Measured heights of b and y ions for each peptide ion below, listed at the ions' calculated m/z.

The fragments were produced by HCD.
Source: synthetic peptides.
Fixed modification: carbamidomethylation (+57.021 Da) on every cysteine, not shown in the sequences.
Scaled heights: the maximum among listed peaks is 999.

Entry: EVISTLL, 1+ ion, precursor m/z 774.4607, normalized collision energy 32
229.118 999 b2
245.186 240 y2
342.202 599 b3
429.234 80 b4
530.282 110 b5

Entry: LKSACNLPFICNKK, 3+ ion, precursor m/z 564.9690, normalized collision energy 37
147.113 70 y1
242.186 90 b2
275.208 60 y2
280.647 10 b5^2
329.218 20 b3
331.686 20 y5^2
337.668 60 b6^2
389.251 130 y3
394.210 10 b7^2
400.255 20 b4
405.221 10 y6^2
453.747 240 y7^2
510.289 10 y8^2
549.281 370 y4
560.286 80 b5
647.326 20 y10^2
662.365 330 y5
674.329 460 b6
726.360 50 y12^2
787.413 110 b7
790.408 30 y13^2
809.434 300 y6
906.487 999 y7
1019.571 50 y8
1031.534 30 b9
1133.614 30 y9
1293.644 10 y10

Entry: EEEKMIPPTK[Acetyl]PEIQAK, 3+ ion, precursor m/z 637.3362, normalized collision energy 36
147.113 380 y1
218.150 130 y2
259.092 280 b2
343.198 230 y6^2
346.208 130 y3
459.293 170 y4
516.230 60 b4
575.827 260 y10^2
588.335 50 y5
647.271 160 b5
685.388 999 y6
760.355 380 b6
855.493 70 y7

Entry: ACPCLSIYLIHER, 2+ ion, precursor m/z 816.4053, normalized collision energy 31
175.119 120 y1
232.075 240 b2
304.162 80 y2
441.220 290 y3
489.158 30 b4
554.305 140 y4
602.242 20 b5
652.345 90 y10^2
667.389 180 y5
689.275 20 b6
700.871 999 y11^2
780.887 70 y12^2
830.452 539 y6
943.536 280 y7
1030.568 839 y8
1143.652 450 y9
1303.683 190 y10
1400.735 839 y11

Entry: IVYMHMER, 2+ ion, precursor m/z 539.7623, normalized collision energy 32
175.119 80 y1
213.160 290 b2
286.634 190 y4^2
304.162 30 y2
352.154 110 y5^2
376.223 80 b3
433.686 420 y6^2
435.202 130 y3
483.220 220 y7^2
572.261 370 y4
703.301 340 y5
866.365 999 y6
965.433 150 y7

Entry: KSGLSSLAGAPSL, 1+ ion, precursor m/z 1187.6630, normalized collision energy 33
216.134 20 b2
219.134 20 y2
273.156 20 b3
316.187 280 y3
386.240 70 b4
387.224 20 y4
473.272 80 b5
515.282 30 y6
560.304 110 b6
628.366 30 y7
673.388 230 b7
744.425 310 b8
801.446 190 b9
872.484 999 b10
969.536 30 b11
1056.568 40 b12

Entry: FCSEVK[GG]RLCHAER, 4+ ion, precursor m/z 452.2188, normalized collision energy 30
175.119 160 y1
256.632 50 y4^2
304.162 60 y2
308.106 150 b2
336.648 30 y5^2
375.199 260 y3
428.231 130 y9^3
471.240 350 y7^2
500.256 999 y11^3
511.248 50 b7^2
512.258 250 y4
553.600 729 y12^3
592.309 529 y8^2
641.844 699 y9^2
672.288 80 y5
706.365 480 y10^2
749.881 360 y11^2

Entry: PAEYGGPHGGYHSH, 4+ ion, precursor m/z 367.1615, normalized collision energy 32
156.077 999 y1
169.097 200 b2
190.587 90 y3^2
243.109 549 y2
297.800 40 y8^3
298.140 200 b3
300.630 40 y5^2
329.141 110 y6^2
380.168 110 y3
397.670 210 y7^2
446.196 100 y8^2
474.707 130 y9^2
503.218 410 y10^2
584.750 170 y11^2
600.253 50 y5
657.274 300 y6
794.333 90 y7

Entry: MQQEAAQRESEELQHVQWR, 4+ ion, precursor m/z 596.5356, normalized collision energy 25
260.106 227 b2
363.196 45 y5^2
388.165 30 b3
483.767 15 y7^2
489.257 30 y3
548.288 15 y8^2
575.620 30 y13^3
588.325 30 y4
599.299 61 y14^3
622.978 106 y15^3
665.993 227 y16^3
708.679 999 y17^3
725.384 45 y5
751.365 288 y18^3
933.964 15 y15^2

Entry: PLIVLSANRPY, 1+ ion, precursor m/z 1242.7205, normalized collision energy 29
211.144 110 b2
279.134 110 y2
324.228 200 b3
423.297 350 b4
435.235 90 y3
536.381 210 b5
549.278 50 y4
620.315 80 y5
623.413 120 b6
694.450 70 b7
707.347 70 y6
808.493 60 b8
820.431 40 y7
964.594 999 b9
1061.647 70 b10